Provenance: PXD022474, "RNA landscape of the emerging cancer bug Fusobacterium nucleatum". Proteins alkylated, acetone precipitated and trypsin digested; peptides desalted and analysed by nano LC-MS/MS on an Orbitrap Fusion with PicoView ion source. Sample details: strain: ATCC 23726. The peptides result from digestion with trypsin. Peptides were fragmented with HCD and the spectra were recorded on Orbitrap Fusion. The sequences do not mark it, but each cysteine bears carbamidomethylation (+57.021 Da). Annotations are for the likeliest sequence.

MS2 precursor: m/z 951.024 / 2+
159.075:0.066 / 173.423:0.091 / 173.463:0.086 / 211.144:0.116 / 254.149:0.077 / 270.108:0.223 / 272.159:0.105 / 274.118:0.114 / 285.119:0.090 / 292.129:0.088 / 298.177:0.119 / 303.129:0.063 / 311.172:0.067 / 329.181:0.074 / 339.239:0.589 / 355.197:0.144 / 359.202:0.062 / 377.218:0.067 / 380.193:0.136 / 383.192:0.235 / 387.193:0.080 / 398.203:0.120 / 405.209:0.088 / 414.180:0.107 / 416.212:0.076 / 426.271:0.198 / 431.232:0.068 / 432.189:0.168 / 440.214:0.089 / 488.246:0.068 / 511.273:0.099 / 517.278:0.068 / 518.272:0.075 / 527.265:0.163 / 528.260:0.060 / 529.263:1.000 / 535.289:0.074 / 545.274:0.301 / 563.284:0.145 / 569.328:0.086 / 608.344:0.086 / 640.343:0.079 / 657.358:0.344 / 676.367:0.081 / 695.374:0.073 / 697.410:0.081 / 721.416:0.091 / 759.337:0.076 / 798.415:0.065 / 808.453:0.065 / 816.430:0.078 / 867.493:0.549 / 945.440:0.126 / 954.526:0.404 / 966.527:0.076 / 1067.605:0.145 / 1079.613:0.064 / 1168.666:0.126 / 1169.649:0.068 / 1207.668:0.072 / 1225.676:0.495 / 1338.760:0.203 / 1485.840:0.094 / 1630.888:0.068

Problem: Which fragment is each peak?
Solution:
ion	m/z
y6	529.26
y7	657.36
y9	867.49
y10	954.53
y11	1067.61
y12	1168.67
y13	1225.68
y14	1338.76
y15	1485.84
b2	159.08
b3	272.16
b4	329.18
b5	416.21
b6	563.28
b7	676.37
y7-NH3	640.34
y13-H2O	1207.67
b3-H2O	254.15
b4-H2O	311.17
b5-H2O	398.20
b6-H2O	545.27
b9-H2O	816.43
a6	535.29
PL internal	211.14
PGD internal	270.11
GSF-H2O internal	274.12
GSF internal	292.13
LSP internal	298.18
PLK internal	339.24
PGDL internal	383.19
SPLK internal	426.27
PGDLG internal	440.21
PLKPGD internal	608.34

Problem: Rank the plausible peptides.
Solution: SAIGSFLGTLSPLKPGDLGA, probability 0.99

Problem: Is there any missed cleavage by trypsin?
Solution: None present.